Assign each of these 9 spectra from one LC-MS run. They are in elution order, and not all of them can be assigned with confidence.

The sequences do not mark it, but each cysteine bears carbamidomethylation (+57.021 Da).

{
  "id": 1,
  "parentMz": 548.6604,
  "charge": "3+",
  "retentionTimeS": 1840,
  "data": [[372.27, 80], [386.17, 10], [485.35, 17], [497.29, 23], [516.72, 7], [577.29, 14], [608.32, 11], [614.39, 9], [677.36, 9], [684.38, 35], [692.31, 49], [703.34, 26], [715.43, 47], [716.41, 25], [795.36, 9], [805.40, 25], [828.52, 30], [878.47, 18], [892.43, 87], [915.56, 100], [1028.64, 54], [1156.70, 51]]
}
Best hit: IVSSTGALSLTEIPKK 99%
Matched peaks: y3 at 372.27, y4 at 485.35, y5 at 614.39, y6 at 715.43, y14++ at 716.41, y7 at 828.52, y8 at 915.56, y9 at 1028.64, y11 at 1156.70

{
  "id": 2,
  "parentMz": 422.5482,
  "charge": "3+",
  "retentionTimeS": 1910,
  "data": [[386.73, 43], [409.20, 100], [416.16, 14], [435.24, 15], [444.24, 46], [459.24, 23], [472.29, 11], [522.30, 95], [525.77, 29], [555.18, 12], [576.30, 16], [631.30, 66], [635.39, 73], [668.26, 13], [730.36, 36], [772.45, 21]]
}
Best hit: NTYDHLLFSR 99%
Matched peaks: y6++ at 386.73, YDH internal at 416.16, y7-H2O++ at 435.24, y7++ at 444.24, y4 at 522.30, y8++ at 525.77, y9++ at 576.30, y5 at 635.39, y6 at 772.45

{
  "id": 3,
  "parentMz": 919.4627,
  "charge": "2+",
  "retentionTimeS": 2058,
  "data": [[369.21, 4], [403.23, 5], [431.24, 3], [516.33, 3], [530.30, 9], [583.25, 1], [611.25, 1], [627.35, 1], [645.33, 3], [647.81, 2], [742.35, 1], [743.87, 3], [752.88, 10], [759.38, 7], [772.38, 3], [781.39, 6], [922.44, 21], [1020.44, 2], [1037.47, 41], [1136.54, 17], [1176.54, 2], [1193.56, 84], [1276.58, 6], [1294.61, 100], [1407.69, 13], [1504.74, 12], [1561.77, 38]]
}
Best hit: IYGPITGVDYNDNQLR 99%
Matched peaks: b4 at 431.24, y4 at 530.30, b6-H2O at 627.35, y5 at 645.33, y11++ at 647.81, y6-NH3 at 742.35, y13-H2O++ at 743.87, y13++ at 752.88, y6 at 759.38, y14-H2O++ at 772.38, y14++ at 781.39, y7 at 922.44, y8-NH3 at 1020.44, y8 at 1037.47, y9 at 1136.54, y10 at 1193.56, y11 at 1294.61, y12 at 1407.69, y13 at 1504.74, y14 at 1561.77

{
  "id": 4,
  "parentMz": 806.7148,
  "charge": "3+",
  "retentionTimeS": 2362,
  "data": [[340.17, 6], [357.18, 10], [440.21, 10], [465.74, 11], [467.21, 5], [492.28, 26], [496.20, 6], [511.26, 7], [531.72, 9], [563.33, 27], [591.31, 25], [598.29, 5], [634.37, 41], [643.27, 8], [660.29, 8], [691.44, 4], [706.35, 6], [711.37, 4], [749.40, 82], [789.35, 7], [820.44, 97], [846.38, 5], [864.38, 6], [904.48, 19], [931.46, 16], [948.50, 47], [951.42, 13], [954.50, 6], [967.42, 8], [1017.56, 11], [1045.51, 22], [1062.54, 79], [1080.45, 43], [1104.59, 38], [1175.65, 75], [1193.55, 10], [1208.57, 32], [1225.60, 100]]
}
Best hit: QDISSFEGSEIYNQADAAGFIR 90%
Matched peaks: b3 at 357.18, y9-H2O++ at 465.74, y5 at 563.33, y6 at 634.37, b6-H2O at 660.29, y7 at 749.40, b7-H2O at 789.35, y8 at 820.44, b8-H2O at 846.38, b8 at 864.38, y9-NH3 at 931.46, y9 at 948.50, b9 at 951.42, y10-NH3 at 1045.51, y10 at 1062.54, b10 at 1080.45, b11 at 1193.55, y11-NH3 at 1208.57, y11 at 1225.60

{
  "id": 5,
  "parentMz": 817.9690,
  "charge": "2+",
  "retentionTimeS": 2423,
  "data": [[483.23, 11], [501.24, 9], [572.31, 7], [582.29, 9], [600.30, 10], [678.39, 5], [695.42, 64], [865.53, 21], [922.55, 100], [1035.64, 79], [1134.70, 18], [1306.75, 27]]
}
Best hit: TGGLGDVLGGLPPALAAR 90%
Matched peaks: b6-H2O at 483.23, b6 at 501.24, a7 at 572.31, b7-H2O at 582.29, b7 at 600.30, y7-NH3 at 678.39, y7 at 695.42, y9 at 865.53, y10 at 922.55, y11 at 1035.64, y12 at 1134.70, y14 at 1306.75

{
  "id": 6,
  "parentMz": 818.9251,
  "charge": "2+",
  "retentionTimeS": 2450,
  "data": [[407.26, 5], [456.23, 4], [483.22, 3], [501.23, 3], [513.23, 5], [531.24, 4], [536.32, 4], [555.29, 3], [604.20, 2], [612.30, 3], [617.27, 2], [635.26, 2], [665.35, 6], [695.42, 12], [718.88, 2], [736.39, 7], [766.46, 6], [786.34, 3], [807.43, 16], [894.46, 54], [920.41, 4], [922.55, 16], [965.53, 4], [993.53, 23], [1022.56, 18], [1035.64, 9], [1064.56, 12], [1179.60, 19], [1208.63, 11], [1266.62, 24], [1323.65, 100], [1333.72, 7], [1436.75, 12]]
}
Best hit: ISIGSDAVSAAEEFIK 99%
Matched peaks: y3 at 407.26, y4 at 536.32, y5 at 665.35, y14++ at 718.88, y6 at 736.39, y7 at 807.43, y8 at 894.46, y9 at 993.53, y10 at 1064.56, y11 at 1179.60, y12 at 1266.62, y13 at 1323.65, y14 at 1436.75
Looks chimeric with: TGGLGDVLGGLPPALAAR, charge 2, m/z 817.97; its peaks: b6 at 501.23, y7 at 695.42, y10 at 922.55, y11 at 1035.64

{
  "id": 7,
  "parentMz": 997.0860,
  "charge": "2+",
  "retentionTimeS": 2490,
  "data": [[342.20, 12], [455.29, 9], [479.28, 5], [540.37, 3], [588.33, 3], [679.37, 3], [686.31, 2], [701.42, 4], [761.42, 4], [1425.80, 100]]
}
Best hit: LVELLPENSLAIISSAPVK 90%
Matched peaks: b3 at 342.20, b4 at 455.29, y6 at 588.33, y7 at 701.42, y15-NH3++ at 761.42, y14 at 1425.80

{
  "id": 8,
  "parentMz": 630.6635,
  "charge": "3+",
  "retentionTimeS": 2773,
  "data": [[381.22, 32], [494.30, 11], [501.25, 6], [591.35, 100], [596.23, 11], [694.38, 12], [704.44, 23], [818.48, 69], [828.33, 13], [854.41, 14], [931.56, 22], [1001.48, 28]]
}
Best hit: FAFDDYSLLNLPISFK 90%
Matched peaks: y3 at 381.22, y4 at 494.30, y5 at 591.35, b5 at 596.23, y6 at 704.44, y7 at 818.48, b7-H2O at 828.33, y8 at 931.56

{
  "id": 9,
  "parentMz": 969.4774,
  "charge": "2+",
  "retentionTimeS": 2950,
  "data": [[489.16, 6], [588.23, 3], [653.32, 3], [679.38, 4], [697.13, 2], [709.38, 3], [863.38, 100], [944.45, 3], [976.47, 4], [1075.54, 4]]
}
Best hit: QKTTTGMDLVFSHESEK 60%
Matched peaks: b8 at 863.38, y8-H2O at 944.45, b9 at 976.47, b10 at 1075.54

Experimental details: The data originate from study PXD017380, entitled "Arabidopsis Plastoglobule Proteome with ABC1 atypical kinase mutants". The specimen is from Arabidopsis thaliana. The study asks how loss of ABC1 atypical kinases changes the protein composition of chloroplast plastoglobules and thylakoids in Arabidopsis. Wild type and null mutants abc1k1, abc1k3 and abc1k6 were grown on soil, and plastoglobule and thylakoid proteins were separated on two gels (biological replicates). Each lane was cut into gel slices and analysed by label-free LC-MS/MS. Sample conditions: strain: Col-0; time: 2.5 weeks growth; medium: soil, 16 hour photoperiod. Enzymatic digestion was performed using trypsin. The measurements were made on Q Exactive.